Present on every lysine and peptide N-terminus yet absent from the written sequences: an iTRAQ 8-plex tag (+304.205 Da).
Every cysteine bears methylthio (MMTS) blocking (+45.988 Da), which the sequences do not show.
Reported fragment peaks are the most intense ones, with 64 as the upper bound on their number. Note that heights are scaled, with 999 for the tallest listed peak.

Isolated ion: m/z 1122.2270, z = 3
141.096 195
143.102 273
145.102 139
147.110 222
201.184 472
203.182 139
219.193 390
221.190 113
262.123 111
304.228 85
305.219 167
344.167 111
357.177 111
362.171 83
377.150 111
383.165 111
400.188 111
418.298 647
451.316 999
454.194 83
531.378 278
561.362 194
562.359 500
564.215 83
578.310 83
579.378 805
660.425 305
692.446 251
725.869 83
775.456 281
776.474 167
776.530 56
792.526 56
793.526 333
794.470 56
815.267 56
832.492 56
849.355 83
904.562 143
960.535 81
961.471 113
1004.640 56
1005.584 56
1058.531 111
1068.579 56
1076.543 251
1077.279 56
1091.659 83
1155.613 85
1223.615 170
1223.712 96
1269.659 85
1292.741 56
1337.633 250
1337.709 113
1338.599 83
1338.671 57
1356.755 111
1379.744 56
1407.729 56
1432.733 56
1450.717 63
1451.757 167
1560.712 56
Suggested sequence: LLEDGEDFNLGDALDSSNSM(+15.99)QTIQK
How sure: 0.99
Share of listed intensity explained: 51%; Bonds covered: 12 of 24; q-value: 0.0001; Order not shown by the fragments: G5-D7, G11-S17, S19-I23
Assigned peaks: y1 at 451.316; y2 at 579.378; b1 at 418.298; y2-NH3 at 562.359; b3 at 660.425; b4 at 775.456; b2 at 531.378; b7 at 1076.543; b9 at 1337.633; y2-H2O at 561.362; b8 at 1223.615; y4-NH3 at 776.474; b7-H2O at 1058.531; internal-LGDA at 357.177; internal-M(+15.99)QT at 377.150; y7 at 1155.613; y8 at 1269.659; y7++ at 578.310; b10 at 1450.717; y10-CH4SO at 1379.744; b10-H2O at 1432.733

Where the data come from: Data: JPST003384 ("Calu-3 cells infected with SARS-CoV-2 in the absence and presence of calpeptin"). Source organism: Homo sapiens. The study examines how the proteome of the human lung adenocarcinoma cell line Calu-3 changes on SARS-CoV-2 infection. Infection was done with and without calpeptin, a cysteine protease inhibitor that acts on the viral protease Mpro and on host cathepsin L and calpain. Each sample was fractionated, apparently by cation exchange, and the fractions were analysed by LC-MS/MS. Sample details: strain: Calu-3; material: cells. Proteolysis: trypsin. These spectra were measured on TripleTOF 5600.